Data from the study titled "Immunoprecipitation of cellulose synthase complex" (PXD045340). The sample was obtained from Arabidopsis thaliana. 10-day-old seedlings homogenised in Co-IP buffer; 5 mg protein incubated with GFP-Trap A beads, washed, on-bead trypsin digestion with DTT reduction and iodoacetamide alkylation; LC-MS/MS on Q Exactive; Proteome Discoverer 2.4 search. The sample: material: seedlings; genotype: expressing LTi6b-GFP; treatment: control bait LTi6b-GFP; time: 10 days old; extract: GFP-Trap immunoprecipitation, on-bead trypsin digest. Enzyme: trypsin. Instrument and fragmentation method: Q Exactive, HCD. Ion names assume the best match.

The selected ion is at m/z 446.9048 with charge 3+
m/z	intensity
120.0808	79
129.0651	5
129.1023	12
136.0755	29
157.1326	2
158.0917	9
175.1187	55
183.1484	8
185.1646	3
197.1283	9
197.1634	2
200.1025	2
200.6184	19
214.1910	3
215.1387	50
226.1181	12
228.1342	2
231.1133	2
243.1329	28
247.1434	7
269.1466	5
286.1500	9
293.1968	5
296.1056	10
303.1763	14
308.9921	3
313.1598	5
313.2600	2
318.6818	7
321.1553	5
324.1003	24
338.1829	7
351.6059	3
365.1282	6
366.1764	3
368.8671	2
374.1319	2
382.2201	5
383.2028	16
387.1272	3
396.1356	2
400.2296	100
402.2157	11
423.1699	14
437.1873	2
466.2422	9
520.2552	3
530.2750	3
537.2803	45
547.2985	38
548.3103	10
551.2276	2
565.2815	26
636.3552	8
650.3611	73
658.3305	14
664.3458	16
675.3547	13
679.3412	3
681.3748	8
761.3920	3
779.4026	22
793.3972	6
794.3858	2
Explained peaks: 175.1187 = y1 +R, 303.1763 = y2 +Q, 400.2296 = y3 +P, 200.6184 = y3^2+, 547.2985 = y4 +F, 675.3547 = y5 +Q, 338.1829 = y5^2+, 402.2157 = b3 +KIC(cam), 565.2815 = b4 +Y, 664.3458 = b5 +V, 158.0917 = y1-17, 286.1500 = y2-17, 382.2201 = y3-18, 383.2028 = y3-17, 530.2750 = y4-17, 658.3305 = y5-17, 214.1910 = a2, 537.2803 = a4, 636.3552 = a5, 226.1181 = internal PQ, 228.1342 = internal VQ, 296.1056 = internal C(cam)Y-28, 324.1003 = internal C(cam)Y, 423.1699 = internal C(cam)YV, 437.1873 = internal IC(cam)Y, 551.2276 = internal C(cam)YVQ, 120.0808 = imm. F, 136.0755 = imm. Y
Match: KIC(cam)YVQFPQR (likely, 75%) or KLC(cam)YVQFPQR (unlikely, 25%)
I/L variants: identical fragment masses.
Precursor neutral mass: 1337.693 Da